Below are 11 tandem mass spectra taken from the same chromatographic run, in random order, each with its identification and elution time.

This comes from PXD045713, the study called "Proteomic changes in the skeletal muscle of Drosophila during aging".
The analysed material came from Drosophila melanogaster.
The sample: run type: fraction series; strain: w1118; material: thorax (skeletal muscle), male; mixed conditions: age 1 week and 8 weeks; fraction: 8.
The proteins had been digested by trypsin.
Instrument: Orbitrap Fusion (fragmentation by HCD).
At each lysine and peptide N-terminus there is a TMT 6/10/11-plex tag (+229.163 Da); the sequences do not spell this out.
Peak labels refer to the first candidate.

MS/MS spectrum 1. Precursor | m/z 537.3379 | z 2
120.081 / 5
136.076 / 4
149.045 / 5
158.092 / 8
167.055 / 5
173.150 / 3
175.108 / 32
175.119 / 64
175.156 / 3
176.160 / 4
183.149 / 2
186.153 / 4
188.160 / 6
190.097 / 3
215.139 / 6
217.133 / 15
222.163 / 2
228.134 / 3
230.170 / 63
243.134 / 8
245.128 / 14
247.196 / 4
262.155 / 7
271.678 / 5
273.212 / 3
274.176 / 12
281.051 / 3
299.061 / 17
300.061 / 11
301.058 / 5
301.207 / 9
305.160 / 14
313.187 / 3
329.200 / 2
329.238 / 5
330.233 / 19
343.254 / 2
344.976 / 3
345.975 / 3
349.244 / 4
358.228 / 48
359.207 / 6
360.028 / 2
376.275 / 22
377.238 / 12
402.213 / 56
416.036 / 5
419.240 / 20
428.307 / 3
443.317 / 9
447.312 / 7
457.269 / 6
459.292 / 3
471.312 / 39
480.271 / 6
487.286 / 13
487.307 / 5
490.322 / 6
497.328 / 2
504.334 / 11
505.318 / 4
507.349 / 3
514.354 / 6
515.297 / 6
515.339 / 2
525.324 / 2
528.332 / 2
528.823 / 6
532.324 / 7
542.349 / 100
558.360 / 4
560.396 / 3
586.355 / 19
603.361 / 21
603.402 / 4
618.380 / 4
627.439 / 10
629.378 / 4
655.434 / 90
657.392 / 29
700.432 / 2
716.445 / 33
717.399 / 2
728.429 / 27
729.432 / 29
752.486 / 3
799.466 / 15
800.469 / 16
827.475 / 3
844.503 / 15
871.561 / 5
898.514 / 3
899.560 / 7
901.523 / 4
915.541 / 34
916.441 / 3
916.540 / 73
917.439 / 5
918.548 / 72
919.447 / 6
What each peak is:
- 542.35: b3
- 655.43: b4
- 175.12: y1
- 230.17: whole tag
- 402.21: y3-NH3
- 358.23: b1
- 471.31: b2
- 716.45: y6
- 603.36: y5
- 419.24: y3
- 330.23: a1
- 217.13: int(PF-CO)
- 305.16: y2-NH3
- 245.13: int(PF)
- 627.44: a4
- 443.32: a2
- 158.09: y1-NH3
- 532.32: y4
- 899.56: b6
- 528.82: precursor-NH3^2
- 515.30: y4-NH3
- 514.35: a3
- 871.56: a6
- 120.08: F immonium
- 752.49: b5
- 528.33: precursor-H2O^2
- 525.32: b3-NH3
Candidate: QIALPFR
Match probability: 99%
Not ruled out: none in contention
Retention time: 78.8 min

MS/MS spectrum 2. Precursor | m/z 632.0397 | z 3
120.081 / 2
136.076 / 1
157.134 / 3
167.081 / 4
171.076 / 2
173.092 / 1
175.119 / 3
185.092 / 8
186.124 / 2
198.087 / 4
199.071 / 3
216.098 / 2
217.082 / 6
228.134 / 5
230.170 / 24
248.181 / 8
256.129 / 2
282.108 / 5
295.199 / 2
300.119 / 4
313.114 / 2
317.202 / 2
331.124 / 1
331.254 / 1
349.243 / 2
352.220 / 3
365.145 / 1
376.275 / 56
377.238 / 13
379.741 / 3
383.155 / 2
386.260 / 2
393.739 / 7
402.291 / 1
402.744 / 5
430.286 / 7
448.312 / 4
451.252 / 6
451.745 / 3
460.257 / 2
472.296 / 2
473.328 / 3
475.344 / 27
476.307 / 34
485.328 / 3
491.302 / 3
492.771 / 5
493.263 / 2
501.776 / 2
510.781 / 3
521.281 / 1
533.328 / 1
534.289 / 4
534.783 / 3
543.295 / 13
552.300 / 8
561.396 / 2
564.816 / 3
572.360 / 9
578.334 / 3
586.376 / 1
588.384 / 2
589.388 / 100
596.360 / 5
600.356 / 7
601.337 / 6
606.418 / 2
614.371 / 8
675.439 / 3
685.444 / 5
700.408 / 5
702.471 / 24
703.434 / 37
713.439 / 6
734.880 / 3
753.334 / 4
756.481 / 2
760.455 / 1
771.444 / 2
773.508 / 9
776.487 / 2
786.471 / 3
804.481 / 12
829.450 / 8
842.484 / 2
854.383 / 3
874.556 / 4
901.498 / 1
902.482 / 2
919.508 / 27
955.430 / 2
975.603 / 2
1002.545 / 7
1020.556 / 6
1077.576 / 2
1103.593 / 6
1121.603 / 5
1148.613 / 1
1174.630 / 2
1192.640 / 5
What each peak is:
- 589.39: b3
- 376.28: y1
- 703.43: b4
- 476.31: b2
- 919.51: b6
- 475.34: y2
- 230.17: whole tag
- 702.47: y4
- 377.24: b1
- 804.48: b5
- 773.51: y5
- 572.36: y3-NH3
- 1002.55: b7-H2O
- 1103.59: b8-H2O
- 217.08: int(TD)
- 1020.56: b7
- 685.44: y4-NH3
- 228.13: int(LN)
- 1121.60: b8
- 1192.64: b9
- 198.09: int(NT-H2O)
- 874.56: y6
- 448.31: a2
- 199.07: int(TD-H2O)
- 675.44: a4
- 786.47: b5-H2O
- 216.10: int(NT)
- 349.24: a1
- 902.48: b6-NH3
- 776.49: a5
- 120.08: F immonium
- 1174.63: b9-H2O
- 756.48: y5-NH3
- 561.40: a3
- 313.11: int(NTD-H2O)
- 295.20: y3^2
- 975.60: y7
- 173.09: int(TA)
- 331.12: int(NTD)
- 901.50: b6-H2O
Candidate: FVLNTDTTAINVK
Match probability: 99%
Not ruled out: none in contention
Retention time: 94.4 min

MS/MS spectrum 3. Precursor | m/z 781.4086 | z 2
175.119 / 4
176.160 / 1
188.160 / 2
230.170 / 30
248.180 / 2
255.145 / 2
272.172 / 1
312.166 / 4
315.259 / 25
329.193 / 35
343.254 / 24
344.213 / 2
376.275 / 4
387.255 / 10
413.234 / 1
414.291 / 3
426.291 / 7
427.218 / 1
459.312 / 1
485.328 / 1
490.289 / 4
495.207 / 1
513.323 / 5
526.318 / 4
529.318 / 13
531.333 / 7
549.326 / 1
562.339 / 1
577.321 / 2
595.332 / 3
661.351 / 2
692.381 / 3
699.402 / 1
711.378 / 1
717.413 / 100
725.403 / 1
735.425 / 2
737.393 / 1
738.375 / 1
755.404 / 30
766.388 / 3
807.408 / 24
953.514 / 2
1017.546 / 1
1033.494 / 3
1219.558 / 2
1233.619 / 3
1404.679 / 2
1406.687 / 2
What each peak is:
- 329.19: y3
- 755.40: y7
- 230.17: whole tag
- 315.26: a1
- 807.41: b5
- 343.25: b1
- 529.32: b3
- 175.12: y1
- 312.17: y3-NH3
- 414.29: b2
- 1233.62: b9
- 1033.49: y9
- 692.38: b4
- 255.15: y2-NH3
- 1219.56: y11
- 738.38: y7-NH3
- 427.22: int(DPLT)
- 1017.55: b7
- 272.17: y2
- 737.39: y7-H2O
Candidate: IADYDPLTDGPR
Match probability: 99%
Not ruled out: none in contention
Retention time: 70.3 min

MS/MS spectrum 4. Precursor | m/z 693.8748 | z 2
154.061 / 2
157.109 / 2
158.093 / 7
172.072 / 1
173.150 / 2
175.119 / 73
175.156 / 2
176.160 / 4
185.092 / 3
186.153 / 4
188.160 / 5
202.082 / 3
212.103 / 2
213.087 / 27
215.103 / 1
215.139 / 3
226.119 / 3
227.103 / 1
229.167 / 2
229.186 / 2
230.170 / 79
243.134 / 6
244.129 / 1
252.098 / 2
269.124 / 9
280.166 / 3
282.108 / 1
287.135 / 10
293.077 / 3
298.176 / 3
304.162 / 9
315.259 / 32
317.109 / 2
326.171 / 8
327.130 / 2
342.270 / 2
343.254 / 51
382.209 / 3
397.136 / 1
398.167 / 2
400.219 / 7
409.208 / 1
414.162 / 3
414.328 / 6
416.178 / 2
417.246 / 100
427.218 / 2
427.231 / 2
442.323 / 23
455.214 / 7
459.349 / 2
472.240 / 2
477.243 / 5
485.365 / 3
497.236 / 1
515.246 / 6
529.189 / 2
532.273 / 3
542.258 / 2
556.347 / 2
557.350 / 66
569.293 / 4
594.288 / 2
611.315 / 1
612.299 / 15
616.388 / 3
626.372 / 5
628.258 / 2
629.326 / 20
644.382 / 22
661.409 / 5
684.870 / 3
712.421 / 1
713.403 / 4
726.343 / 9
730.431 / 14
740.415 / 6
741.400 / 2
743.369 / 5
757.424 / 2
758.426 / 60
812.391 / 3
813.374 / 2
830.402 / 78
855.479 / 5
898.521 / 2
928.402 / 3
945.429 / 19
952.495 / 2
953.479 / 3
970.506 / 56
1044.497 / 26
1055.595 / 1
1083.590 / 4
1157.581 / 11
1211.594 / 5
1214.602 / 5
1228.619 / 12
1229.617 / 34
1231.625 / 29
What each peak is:
- 417.25: y3
- 230.17: whole tag
- 830.40: y7
- 175.12: y1
- 557.35: b3
- 758.43: b5
- 970.51: b7
- 343.25: b1
- 315.26: a1
- 213.09: int(PD)
- 1044.50: y9
- 442.32: b2
- 644.38: b4
- 629.33: y5
- 945.43: y8
- 612.30: y5-NH3
- 730.43: a5
- 287.14: y2-NH3
- 304.16: y2
- 726.34: y6-NH3
- 326.17: int(PDI)
- 455.21: int(PDIE)
- 158.09: y1-NH3
- 400.22: y3-NH3
- 740.42: b5-H2O
- 414.33: a2
- 515.25: y4-NH3
- 243.13: int(IE)
- 743.37: y6
- 626.37: b4-H2O
- 855.48: b6
- 1083.59: b8
- 953.48: b7-NH3
- 202.08: int(SN)
- 185.09: int(PD-CO)
- 215.14: int(IE-CO)
- 812.39: y7-H2O
- 684.87: precursor-H2O^2
- 414.16: int(DSNP)
- 532.27: y4
- 616.39: a4
- 928.40: y8-NH3
- 952.50: b7-H2O
- 741.40: b5-NH3
- 813.37: y7-NH3
- 157.11: y1-H2O
- 416.18: int(VDSN)
- 212.10: int(NP)
- 327.13: int(NPD)
- 317.11: int(DSN)
- 611.32: y5-H2O
- 215.10: int(VD)
- 1055.60: a8
Candidate: LVDSNPDIER
Match probability: 99%
Not ruled out: none in contention
Retention time: 42.6 min

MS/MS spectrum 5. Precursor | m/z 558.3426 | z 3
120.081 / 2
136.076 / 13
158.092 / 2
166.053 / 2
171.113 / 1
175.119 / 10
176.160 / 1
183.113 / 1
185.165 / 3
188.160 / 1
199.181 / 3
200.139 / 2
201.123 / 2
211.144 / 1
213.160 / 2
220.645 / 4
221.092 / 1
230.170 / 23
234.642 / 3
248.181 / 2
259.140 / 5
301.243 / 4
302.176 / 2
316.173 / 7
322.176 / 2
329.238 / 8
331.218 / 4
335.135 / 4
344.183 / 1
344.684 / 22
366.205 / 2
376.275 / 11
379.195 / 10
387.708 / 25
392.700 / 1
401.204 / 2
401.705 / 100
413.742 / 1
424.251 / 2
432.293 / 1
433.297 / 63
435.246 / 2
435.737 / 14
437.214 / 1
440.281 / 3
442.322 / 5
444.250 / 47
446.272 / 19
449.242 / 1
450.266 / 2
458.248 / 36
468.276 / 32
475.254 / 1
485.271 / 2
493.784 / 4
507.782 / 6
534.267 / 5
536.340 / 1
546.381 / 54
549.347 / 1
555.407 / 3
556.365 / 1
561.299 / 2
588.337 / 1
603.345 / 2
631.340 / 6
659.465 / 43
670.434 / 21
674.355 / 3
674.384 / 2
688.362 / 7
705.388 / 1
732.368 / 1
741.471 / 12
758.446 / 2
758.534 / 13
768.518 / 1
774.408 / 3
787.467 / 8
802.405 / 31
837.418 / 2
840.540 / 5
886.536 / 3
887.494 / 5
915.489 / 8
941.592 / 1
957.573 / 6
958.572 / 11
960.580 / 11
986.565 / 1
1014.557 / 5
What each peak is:
- 401.71: b5^2
- 433.30: y2
- 546.38: y3
- 659.47: y4
- 458.25: b6^2
- 468.28: b2
- 802.41: b5
- 230.17: whole tag
- 344.68: b4^2
- 136.08: Y immonium
- 758.53: y5
- 376.28: y1
- 915.49: b6
- 316.17: b3^2
- 688.36: b4
- 631.34: b3
- 507.78: b7^2
- 1014.56: b7
- 887.49: a6
- 331.22: b1
- 335.14: int(YGN)
- 774.41: a5
- 440.28: a2
- 185.17: int(IV-CO)
- 234.64: b2^2
- 450.27: b2-H2O
- 213.16: int(IV)
- 603.35: a3
- 392.70: b5-H2O^2
- 449.24: b6-H2O^2
- 221.09: int(YG)
- 986.57: a7
- 171.11: int(LG)
Candidate: THYGNIVILGK
Match probability: 99%
Not ruled out: none in contention
Apparently also in the isolation window: VLIDAVTR, 2+, precursor 558.35. Ions: y1 175.12, b2 442.32, y4 446.27, b3 555.41, y5 561.30, b4 670.43, y6 674.38, b5 741.47, y7 787.47, b6 840.54, b7 941.59
Retention time: 68.0 min

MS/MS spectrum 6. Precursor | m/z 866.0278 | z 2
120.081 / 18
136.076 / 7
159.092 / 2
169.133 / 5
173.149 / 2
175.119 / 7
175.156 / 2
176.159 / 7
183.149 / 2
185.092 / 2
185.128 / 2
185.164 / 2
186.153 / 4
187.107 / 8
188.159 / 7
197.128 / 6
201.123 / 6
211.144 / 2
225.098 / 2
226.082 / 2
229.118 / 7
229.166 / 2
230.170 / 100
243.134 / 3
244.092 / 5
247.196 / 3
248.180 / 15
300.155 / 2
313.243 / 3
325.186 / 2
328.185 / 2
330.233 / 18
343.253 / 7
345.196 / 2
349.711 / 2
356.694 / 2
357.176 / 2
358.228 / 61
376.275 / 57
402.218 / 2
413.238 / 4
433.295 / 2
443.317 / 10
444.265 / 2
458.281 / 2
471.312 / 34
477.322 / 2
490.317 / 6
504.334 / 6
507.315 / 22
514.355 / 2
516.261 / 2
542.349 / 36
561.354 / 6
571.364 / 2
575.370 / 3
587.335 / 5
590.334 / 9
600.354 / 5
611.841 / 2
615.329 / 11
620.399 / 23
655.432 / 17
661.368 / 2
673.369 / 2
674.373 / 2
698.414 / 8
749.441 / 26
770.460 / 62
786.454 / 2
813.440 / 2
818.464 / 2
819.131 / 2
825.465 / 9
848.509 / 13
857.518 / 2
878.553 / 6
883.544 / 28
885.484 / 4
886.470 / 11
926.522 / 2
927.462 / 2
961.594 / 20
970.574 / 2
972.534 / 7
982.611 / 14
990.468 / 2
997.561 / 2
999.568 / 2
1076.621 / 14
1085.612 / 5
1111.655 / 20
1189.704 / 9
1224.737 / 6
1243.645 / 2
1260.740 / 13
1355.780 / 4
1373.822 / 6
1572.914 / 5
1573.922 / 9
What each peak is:
- 230.17: whole tag
- 770.46: b5
- 358.23: b1
- 376.28: y1
- 542.35: b3
- 471.31: b2
- 883.54: b6
- 749.44: y4
- 620.40: y3
- 507.32: y2
- 961.59: y6
- 1111.66: b8
- 330.23: a1
- 655.43: b4
- 1076.62: y7
- 982.61: b7
- 848.51: y5
- 1260.74: y9
- 443.32: a2
- 1189.70: y8
- 229.12: int(LD)
- 1224.74: b9
- 1373.82: y10
- 201.12: int(LD-CO)
- 413.24: int(IALD)
- 1355.78: b10
- 243.13: int(EL)
- 514.36: a3
- 185.13: int(IA)
- 857.52: precursor-NH3^2
- 328.19: int(DLV)
- 300.16: int(ALD)
Candidate: QIALDLVELMK
Match probability: 99%
Not ruled out: none in contention
Retention time: 141.1 min

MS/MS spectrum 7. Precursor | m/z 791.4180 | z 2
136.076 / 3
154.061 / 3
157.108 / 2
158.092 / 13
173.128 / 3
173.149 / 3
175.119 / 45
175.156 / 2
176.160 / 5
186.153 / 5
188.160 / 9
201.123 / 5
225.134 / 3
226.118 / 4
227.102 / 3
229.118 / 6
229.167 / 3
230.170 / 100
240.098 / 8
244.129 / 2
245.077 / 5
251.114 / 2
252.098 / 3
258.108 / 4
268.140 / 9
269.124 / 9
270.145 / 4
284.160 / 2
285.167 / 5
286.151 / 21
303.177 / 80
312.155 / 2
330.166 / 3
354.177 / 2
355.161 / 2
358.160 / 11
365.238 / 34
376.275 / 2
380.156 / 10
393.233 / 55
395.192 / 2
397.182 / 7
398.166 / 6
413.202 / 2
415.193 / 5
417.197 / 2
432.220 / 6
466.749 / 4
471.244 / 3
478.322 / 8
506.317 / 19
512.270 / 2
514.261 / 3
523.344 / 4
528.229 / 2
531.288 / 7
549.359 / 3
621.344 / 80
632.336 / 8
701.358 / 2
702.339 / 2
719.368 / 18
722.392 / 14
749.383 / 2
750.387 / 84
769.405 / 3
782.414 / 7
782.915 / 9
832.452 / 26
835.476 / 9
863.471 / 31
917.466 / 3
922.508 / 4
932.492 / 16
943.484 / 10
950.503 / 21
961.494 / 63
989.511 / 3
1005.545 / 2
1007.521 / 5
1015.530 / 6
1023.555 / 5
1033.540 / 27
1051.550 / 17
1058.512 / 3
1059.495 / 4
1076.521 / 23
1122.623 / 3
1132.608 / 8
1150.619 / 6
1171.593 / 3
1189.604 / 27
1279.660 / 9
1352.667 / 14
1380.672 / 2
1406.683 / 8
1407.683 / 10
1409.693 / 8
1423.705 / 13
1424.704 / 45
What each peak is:
- 230.17: whole tag
- 750.39: b4
- 303.18: y2
- 621.34: b3
- 961.49: y8
- 393.23: b1
- 175.12: y1
- 365.24: a1
- 863.47: b5
- 1189.60: y10
- 1033.54: b7-H2O
- 832.45: y7
- 1076.52: y9
- 950.50: b6
- 286.15: y2-NH3
- 506.32: b2
- 719.37: y6
- 1051.55: b7
- 932.49: b6-H2O
- 722.39: a4
- 158.09: y1-NH3
- 358.16: int(LDE)
- 943.48: y8-H2O
- 1279.66: b9
- 835.48: a5
- 782.92: precursor-H2O^2 13C
- 478.32: a2
- 632.34: y5
- 240.10: int(EQ-H2O)
- 1132.61: b8-H2O
- 782.41: precursor-H2O^2
- 531.29: y4
- 432.22: y3
- 229.12: int(LD)
- 1150.62: b8
- 415.19: y3-NH3
- 1023.56: a7
- 245.08: int(DE)
- 201.12: int(IS)
- 285.17: y2-H2O
- 258.11: int(EQ)
- 1059.50: y9-NH3
- 922.51: a6
- 1122.62: a8
- 514.26: y4-NH3
- 173.13: int(IS-CO)
- 136.08: Y immonium
- 330.17: int(EIS)
- 471.24: int(LDEI)
- 1058.51: y9-H2O
- 1171.59: y10-H2O
- 417.20: int(STVE)
- 312.16: int(EIS-H2O)
- 157.11: y1-H2O
- 702.34: y6-NH3
- 701.36: y6-H2O
Candidate: YLDEISTVEQR
Match probability: 99%
Not ruled out: none in contention
Retention time: 60.1 min

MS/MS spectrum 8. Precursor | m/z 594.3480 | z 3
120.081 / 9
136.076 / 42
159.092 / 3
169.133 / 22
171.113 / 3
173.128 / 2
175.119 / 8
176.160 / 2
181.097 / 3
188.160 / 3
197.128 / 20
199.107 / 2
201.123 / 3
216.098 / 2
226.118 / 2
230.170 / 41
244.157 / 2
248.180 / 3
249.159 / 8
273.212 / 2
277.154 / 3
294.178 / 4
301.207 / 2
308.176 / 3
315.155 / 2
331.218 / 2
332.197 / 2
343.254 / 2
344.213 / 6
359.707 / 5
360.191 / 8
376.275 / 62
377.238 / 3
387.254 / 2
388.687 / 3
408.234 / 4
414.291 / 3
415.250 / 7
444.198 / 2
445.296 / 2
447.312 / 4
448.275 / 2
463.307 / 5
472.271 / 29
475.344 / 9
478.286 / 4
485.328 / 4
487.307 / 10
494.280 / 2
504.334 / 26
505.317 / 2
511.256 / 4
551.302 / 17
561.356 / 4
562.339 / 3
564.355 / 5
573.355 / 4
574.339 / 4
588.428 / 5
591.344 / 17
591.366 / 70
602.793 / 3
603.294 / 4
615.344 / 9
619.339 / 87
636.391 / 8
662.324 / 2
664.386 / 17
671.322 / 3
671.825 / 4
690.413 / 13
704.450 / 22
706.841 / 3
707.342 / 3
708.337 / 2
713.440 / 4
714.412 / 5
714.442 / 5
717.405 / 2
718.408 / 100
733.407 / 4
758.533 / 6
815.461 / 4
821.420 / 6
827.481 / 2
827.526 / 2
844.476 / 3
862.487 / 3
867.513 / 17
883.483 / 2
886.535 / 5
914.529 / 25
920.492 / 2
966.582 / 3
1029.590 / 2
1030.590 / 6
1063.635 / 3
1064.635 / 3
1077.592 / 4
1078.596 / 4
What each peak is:
- 718.41: b5
- 619.34: b4
- 591.37: y3
- 376.28: y1
- 136.08: Y immonium
- 230.17: whole tag
- 472.27: b3
- 504.33: y2
- 914.53: b7
- 704.45: y4
- 169.13: int(VP-CO)
- 197.13: int(VP)
- 867.51: y5
- 591.34: a4
- 690.41: a5
- 487.31: y2-NH3
- 120.08: F immonium
- 249.16: int(YL-CO)
- 360.19: int(PVY)
- 415.25: b2
- 344.21: b1
- 886.54: a7
- 1078.60: b8 13C
- 1077.59: b8
- 573.36: y3-H2O
- 815.46: b6
- 574.34: y3-NH3
- 1064.64: y7 13C
- 966.58: y6
- 1063.64: y7
- 201.12: int(LS)
- 277.15: int(YL)
- 173.13: int(LS-CO)
- 244.16: y2-NH3^2
- 387.25: a2
- 216.10: int(SQ)
Candidate: NAGFVPVYLSQK
Match probability: 99%
Not ruled out: none in contention
Retention time: 90.8 min

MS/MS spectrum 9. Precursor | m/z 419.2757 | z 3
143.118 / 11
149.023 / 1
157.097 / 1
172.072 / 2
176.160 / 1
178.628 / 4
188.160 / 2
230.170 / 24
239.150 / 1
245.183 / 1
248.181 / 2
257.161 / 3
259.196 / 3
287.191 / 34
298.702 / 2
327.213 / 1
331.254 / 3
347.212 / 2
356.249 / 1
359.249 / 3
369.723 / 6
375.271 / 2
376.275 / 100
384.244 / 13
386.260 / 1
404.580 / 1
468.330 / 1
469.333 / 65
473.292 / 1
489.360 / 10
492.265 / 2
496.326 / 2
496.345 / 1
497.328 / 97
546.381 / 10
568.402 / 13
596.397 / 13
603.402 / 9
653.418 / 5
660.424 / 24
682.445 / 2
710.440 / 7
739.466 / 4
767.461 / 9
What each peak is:
- 376.28: y1
- 497.33: b3
- 469.33: a3
- 287.19: b1
- 230.17: whole tag
- 660.42: y5
- 384.24: b2
- 596.40: b4
- 568.40: a4
- 489.36: y2
- 546.38: y3
- 767.46: b7
- 603.40: y4
- 710.44: b6
- 653.42: b5
- 739.47: a7
- 259.20: a1
- 359.25: y1-NH3
- 172.07: int(GGG)
- 682.45: a6
- 157.10: int(VG)
- 245.18: y2^2
- 356.25: a2
Candidate: GPLVGGGIK
Match probability: 99%
Not ruled out: none in contention
Retention time: 58.6 min

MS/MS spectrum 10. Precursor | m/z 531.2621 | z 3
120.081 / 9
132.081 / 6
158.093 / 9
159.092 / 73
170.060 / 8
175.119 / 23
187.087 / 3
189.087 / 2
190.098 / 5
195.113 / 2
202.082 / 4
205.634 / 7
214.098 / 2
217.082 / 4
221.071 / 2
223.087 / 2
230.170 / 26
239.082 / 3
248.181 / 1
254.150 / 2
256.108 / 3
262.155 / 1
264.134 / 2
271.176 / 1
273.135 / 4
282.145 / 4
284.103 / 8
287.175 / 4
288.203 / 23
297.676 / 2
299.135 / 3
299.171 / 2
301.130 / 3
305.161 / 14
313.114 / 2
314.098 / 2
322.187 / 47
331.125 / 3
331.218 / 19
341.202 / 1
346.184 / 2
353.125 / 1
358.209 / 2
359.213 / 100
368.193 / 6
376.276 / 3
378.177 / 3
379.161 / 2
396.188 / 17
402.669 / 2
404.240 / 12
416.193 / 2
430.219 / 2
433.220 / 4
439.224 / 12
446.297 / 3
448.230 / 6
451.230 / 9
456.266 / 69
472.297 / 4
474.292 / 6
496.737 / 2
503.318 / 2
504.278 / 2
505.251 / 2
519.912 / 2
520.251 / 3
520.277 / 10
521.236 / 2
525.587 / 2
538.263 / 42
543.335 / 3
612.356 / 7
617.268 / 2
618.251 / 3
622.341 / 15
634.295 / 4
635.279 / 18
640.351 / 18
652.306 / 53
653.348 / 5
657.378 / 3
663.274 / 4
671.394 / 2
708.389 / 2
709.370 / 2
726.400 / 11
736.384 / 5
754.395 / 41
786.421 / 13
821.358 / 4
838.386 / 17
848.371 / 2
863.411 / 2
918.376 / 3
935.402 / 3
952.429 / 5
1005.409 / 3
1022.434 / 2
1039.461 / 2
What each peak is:
- 359.21: b1
- 159.09: W immonium
- 456.27: b2
- 652.31: y5
- 322.19: y2
- 538.26: y4
- 754.40: b5
- 230.17: whole tag
- 175.12: y1
- 331.22: a1
- 640.35: b4
- 635.28: y5-NH3
- 838.39: y6
- 396.19: int(PPSN)
- 622.34: b4-H2O
- 305.16: y2-NH3
- 726.40: a5
- 158.09: y1-NH3
- 120.08: F immonium
- 451.23: y3
- 612.36: a4
- 736.38: b5-H2O
- 952.43: y7
- 202.08: int(SN)
- 821.36: y6-NH3
- 217.08: int(SE)
- 634.30: y5-H2O
- 282.15: int(PPS)
- 433.22: y3-H2O
- 273.14: int(NW-CO)
- 331.13: int(NSE)
- 299.14: int(PSN)
- 935.40: y7-NH3
- 520.25: y4-H2O
- 301.13: int(NW)
- 521.24: y4-NH3
- 525.59: precursor-NH3^3
- 1039.46: y8
- 1022.43: y8-NH3
- 264.13: int(PPS-H2O)
- 313.11: int(NSE-H2O)
- 195.11: int(PP)
- 189.09: int(SE-CO)
Candidate: EPPSNWNSEFR
Match probability: 99%
Not ruled out: none in contention
Retention time: 51.3 min

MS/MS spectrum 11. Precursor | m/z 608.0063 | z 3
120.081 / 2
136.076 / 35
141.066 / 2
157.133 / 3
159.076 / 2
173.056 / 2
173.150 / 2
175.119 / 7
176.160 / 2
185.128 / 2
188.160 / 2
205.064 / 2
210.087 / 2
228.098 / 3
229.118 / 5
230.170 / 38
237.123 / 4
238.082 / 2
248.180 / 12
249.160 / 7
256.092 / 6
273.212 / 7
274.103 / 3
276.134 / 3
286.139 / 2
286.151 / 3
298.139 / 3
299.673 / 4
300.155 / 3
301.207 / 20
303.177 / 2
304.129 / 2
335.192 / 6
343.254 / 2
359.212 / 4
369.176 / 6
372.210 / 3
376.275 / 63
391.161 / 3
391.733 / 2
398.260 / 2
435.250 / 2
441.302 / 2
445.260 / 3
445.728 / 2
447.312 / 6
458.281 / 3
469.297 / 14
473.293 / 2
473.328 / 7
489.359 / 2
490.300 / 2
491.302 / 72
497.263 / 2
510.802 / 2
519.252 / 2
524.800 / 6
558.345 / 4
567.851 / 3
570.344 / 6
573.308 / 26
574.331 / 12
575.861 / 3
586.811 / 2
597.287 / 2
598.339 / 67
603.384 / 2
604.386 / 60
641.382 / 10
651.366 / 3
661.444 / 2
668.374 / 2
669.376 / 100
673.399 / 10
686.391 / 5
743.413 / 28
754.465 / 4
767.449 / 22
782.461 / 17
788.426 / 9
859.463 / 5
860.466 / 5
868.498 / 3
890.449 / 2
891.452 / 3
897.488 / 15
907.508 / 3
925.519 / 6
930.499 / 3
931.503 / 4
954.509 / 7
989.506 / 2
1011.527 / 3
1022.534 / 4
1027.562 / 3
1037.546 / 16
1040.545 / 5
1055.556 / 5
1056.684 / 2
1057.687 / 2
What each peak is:
- 669.38: b5
- 491.30: y2
- 598.34: b4
- 376.28: y1
- 604.39: y3
- 230.17: whole tag
- 136.08: Y immonium
- 767.45: y4
- 301.21: b1
- 782.46: b6
- 1037.55: b9-H2O
- 897.49: b7
- 469.30: b3
- 641.38: a5
- 954.51: b8
- 273.21: a1
- 256.09: int(DGT-H2O)
- 570.34: a4
- 369.18: int(PAEA)
- 925.52: y6
- 1040.55: y7
- 229.12: int(ID)
- 1055.56: b9
- 754.47: a6
- 1022.53: y7-H2O
- 651.37: b5-H2O
- 868.50: y5
- 1027.56: a9
- 274.10: int(DGT)
- 300.16: int(AID)
- 298.14: int(PAE)
- 157.13: int(AI-CO)
- 907.51: y6-H2O
- 398.26: b2
- 441.30: a3
- 286.14: int(IDG)
- 159.08: int(GT)
- 597.29: int(PAEAID)
- 473.29: y2-H2O
- 173.06: int(DG)
- 185.13: int(AI)
- 141.07: int(GT-H2O)
Candidate: APAEAIDGTYIDK
Match probability: 99%
Not ruled out: none in contention
Retention time: 66.3 min